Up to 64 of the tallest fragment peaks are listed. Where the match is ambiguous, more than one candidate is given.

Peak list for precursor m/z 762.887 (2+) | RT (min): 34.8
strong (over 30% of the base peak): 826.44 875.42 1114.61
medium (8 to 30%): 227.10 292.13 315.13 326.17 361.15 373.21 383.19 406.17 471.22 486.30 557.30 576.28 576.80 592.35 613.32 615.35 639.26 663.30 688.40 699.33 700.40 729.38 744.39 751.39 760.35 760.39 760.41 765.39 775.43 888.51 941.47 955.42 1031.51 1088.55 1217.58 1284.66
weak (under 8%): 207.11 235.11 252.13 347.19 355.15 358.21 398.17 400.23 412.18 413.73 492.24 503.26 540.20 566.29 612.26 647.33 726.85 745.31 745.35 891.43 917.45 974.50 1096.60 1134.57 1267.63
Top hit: GATSGPLDPPAGEISR, 90%
Calculated mass: 1523.7580 Da; Explained intensity: 30%; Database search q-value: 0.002; Protein's organism: Arabidopsis thaliana
What each peak is:
y7 729.38
y8 826.44
y8²⁺ 413.73
y9 941.47
b6 471.22
b8 699.33
y3-NH3 358.21
y11-NH3 1134.57
b7-H2O 566.29
b10-H2O 875.42
internal PLD 326.17
internal GPLD 383.19

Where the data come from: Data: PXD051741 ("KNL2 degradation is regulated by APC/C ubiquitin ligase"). Species sampled: Arabidopsis thaliana. The proteins had been digested by trypsin. MS used: maXis.